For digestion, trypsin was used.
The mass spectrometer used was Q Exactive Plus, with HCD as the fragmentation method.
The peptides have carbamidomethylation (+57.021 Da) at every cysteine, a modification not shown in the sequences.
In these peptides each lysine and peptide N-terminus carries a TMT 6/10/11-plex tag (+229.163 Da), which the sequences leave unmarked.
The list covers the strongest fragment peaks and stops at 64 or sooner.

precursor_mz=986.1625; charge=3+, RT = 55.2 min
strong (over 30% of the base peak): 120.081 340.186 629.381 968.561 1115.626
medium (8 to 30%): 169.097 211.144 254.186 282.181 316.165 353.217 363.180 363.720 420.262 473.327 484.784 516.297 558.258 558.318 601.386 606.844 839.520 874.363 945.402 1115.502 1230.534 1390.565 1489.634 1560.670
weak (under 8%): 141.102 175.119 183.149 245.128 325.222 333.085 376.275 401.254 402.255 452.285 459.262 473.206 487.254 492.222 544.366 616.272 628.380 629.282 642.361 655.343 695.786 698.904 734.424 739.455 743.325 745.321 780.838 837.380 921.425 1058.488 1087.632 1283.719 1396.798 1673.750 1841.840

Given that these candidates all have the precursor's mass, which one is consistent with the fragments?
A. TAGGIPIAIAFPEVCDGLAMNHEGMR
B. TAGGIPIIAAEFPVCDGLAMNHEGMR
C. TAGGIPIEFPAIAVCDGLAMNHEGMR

C, peptide TAGGIPIEFPAIAVCDGLAMNHEGMR.

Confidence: confident
Interpreted peaks: 120.081 Imm-F, 141.102 PA-CO internal, 169.097 PA internal, 175.119 y1, 183.149 IP-CO internal, 211.144 IP internal, 245.128 FP internal, 282.181 PAI internal, 316.165 FPA internal, 333.085 CDG internal, 340.186 PIE internal, 353.217 PAIA internal, 363.180 y3, 402.255 b2, 452.285 PAIAV internal, 473.206 y8++, 487.254 PIEF internal, 492.222 y4, 516.297 b4, 558.258 y10++, 601.386 a5, 629.282 y5, 629.381 b5, 655.343 PIEFPA internal, 695.786 y12++, 743.325 y6, 745.321 y13++, 780.838 y14++, 837.380 y15++, 839.520 b7, 874.363 y7, 921.425 y17++, 945.402 y8, 968.561 b8, 1058.488 y9, 1087.632 a9, 1115.502 y10, 1115.626 b9, 1230.534 y11, 1283.719 b11, 1390.565 y12, 1396.798 b12, 1489.634 y13, 1560.670 y14, 1673.750 y15, 1841.840 y17